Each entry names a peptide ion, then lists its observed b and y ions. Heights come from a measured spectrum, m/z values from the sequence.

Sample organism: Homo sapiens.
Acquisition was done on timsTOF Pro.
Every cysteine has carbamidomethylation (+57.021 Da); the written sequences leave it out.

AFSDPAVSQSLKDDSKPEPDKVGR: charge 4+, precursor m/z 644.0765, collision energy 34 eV
[421.172:85] b4
[459.304:37] y4
[671.383:37] y6
[671.833:91] y12++
[835.939:89] y15++
[897.479:100] y8
[943.484:65] y17++
[993.019:74] y18++
[1077.063:33] y20++
[1342.660:20] y12
[1583.839:7] y14

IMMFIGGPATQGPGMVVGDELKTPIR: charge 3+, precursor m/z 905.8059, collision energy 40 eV
[245.132:28] b2
[376.172:23] b3
[385.256:36] y3
[486.303:51] y4
[514.790:71] y9++
[523.241:49] b4
[613.859:13] y11++
[636.325:34] b5
[693.346:16] b6
[784.927:21] y15++
[971.552:68] y8
[983.525:36] y19++
[1012.036:66] y20++
[1028.573:22] y9
[1040.546:100] y21++
[1097.089:24] y22++
[1127.642:6] y10
[1236.143:5] y24++

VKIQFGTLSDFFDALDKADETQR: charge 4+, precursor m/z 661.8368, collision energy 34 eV
[469.313:24] b4
[481.731:43] y8++
[533.268:77] y4
[538.273:58] y9++
[616.382:42] b5
[631.305:100] y11++
[648.295:34] y5
[704.839:51] y12++
[719.332:41] y6
[774.451:31] b7
[778.373:48] y13++
[835.886:44] y14++
[847.427:41] y7
[879.402:36] y15++
[887.535:36] b8
[962.454:25] y8
[986.468:28] y17++
[1075.538:31] y9
[1089.594:13] b10

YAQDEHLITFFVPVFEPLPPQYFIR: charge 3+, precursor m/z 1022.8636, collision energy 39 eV
[435.271:13] y3
[460.753:100] y7++
[536.259:47] b9++
[565.821:59] y9++
[598.335:42] y4
[607.236:30] b5
[683.327:60] b11++
[726.393:21] y5
[732.862:45] b12++
[781.388:69] b13++
[801.938:74] y13++
[823.446:33] y6
[830.922:54] b14++
[857.379:47] b7
[904.456:6] b15++
[920.499:40] y7
[968.978:55] b16++
[970.463:56] b8
[1017.504:46] b17++
[1071.510:14] b9
[1130.636:82] y9
[1218.579:42] b10
[1259.678:56] y10
[1365.647:23] b11
[1464.716:31] b12
[1602.868:19] y13

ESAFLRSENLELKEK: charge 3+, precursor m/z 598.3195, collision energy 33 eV
[404.250:87] y3
[517.334:37] y4
[646.377:46] y5
[704.373:100] b6
[753.420:82] y12++
[759.461:42] y6
[832.454:80] y14++
[873.504:70] y7
[920.447:39] b8

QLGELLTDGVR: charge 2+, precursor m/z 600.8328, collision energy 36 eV
[242.150:69] b2
[299.171:56] b3
[331.209:44] y3
[428.214:49] b4
[446.236:67] y4
[547.283:58] y5
[660.367:78] y6
[773.452:83] y7
[902.494:66] y8
[959.516:100] y9
[1072.600:18] y10

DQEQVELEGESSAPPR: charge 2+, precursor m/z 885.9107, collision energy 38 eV
[244.093:47] b2
[272.172:50] y2
[369.224:57] y3
[373.135:41] b3
[527.294:31] y5
[600.262:100] b5
[614.326:50] y6
[729.305:82] b6
[800.390:91] y8
[842.389:68] b7
[929.432:46] y9
[1028.453:40] b9
[1042.516:54] y10
[1171.559:23] y11
[1270.627:35] y12

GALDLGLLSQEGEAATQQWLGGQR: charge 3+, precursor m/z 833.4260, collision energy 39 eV
[242.150:90] b3
[357.177:8] b4
[360.199:71] y3
[417.220:20] y4
[470.261:61] b5
[486.754:75] y8++
[527.282:92] b6
[530.305:73] y5
[640.366:49] b7
[701.347:100] y13++
[716.384:57] y6
[753.451:60] b8
[765.868:66] y14++
[829.898:88] y15++
[844.442:75] y7
[929.956:85] y17++
[968.541:68] b10
[972.501:40] y8
[986.498:63] y18++
[1015.008:67] y19++
[1073.549:81] y9
[1097.584:41] b11
[1144.586:40] y10
[1215.623:9] y11
[1221.125:8] y23++
[1283.648:55] b13

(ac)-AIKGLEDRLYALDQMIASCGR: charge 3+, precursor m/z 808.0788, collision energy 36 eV
[392.171:7] y3
[827.414:66] y14++
[884.927:59] y15++
[922.423:51] y8
[949.448:100] y16++
[972.517:32] b17++
[1005.990:61] y17++
[1034.501:35] y18++
[1098.549:41] y19++
[1155.091:72] y20++

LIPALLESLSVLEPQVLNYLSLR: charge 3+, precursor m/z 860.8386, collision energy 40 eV
[375.235:49] y3
[395.265:24] b4
[488.319:33] y4
[508.349:35] b5
[553.322:40] y9++
[601.848:100] y10++
[621.433:30] b6
[651.382:29] y5
[666.370:28] y11++
[750.476:17] b7
[765.425:43] y6
[815.962:17] y14++
[837.508:20] b8
[872.504:22] y15++
[878.509:54] y7
[950.592:18] b9
[977.578:28] y8
[980.541:21] y17++
[1037.624:30] b10
[1105.636:18] y9
[1177.670:9] y21++
[1202.689:20] y10
[1249.777:19] b12
[1331.732:17] y11
[1444.816:7] y12

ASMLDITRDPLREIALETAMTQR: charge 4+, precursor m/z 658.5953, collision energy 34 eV
[290.117:27] b3
[303.178:35] y2
[354.179:13] y6++
[404.225:100] y3
[535.266:44] y4
[550.774:81] b10++
[606.303:22] y5
[607.316:32] b11++
[685.366:60] b12++
[707.350:44] y6
[814.943:40] y14++
[836.393:26] y7
[841.948:44] b15++
[898.490:43] b16++
[963.012:47] b17++
[1003.488:27] b9
[1013.536:28] b18++
[1049.054:39] b19++

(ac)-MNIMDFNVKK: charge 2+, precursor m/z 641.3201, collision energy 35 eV
[288.101:72] b2
[374.276:44] y3
[401.185:36] b3
[488.319:31] y4
[635.388:47] y5
[750.414:80] y6
[881.455:100] y7
[994.539:43] y8
[1108.582:41] y9

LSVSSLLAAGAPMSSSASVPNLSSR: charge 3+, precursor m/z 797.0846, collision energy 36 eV
[349.183:77] y3
[587.340:42] b6
[661.822:85] y13++
[673.363:98] y6
[700.424:49] b7
[710.348:82] y14++
[771.461:45] b8
[772.431:100] y7
[842.498:36] b9
[859.463:63] y8
[899.520:63] b10
[930.500:81] y9
[970.557:41] b11
[1017.532:55] y10
[1045.531:78] y22++
[1104.564:63] y11
[1191.596:47] y12
[1322.637:37] y13

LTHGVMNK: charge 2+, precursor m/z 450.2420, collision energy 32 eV
[215.139:46] b2
[352.198:39] b3
[548.286:100] y5
[685.345:33] y6
[786.393:20] y7